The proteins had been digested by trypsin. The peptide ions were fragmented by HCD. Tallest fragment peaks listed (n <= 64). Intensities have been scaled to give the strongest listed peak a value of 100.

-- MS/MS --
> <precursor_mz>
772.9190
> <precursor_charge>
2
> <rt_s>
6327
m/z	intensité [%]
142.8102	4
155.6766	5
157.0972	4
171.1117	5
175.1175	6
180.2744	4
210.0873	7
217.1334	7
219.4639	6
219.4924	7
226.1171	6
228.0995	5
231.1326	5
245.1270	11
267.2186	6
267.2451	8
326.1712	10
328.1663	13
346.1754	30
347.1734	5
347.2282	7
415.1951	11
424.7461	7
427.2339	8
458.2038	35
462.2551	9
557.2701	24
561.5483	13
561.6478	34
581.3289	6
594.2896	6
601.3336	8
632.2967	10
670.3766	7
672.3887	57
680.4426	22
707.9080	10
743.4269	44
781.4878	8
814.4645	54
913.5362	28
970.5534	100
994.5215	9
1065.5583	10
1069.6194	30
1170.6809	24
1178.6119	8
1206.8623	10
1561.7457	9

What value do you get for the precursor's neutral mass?
Applying (m/z − 1.00728) × 2 yields 1543.823 Da.

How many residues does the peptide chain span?
Number of residues: 15.

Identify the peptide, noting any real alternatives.
1) (+43.01)-SPFTVGVAAPLDLSK 0.99

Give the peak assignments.
y3 347.2282
y4 462.2551
y6 672.3887
y7 743.4269
y8 814.4645
y9 913.5362
y10 970.5534
y11 1069.6194
y12 1170.6809
y14++ 707.9080
b2 228.0995
b6 632.2967
b2-H2O 210.0873
b4-H2O 458.2038
b5-H2O 557.2701
b11-H2O 1065.5583
a3 347.1734
int VG 157.0972
int VA 171.1117
int PF-CO 217.1334
int PF 245.1270
int PLD 326.1712
int PFT-H2O 328.1663
int PFT 346.1754
int PFTVGV 601.3336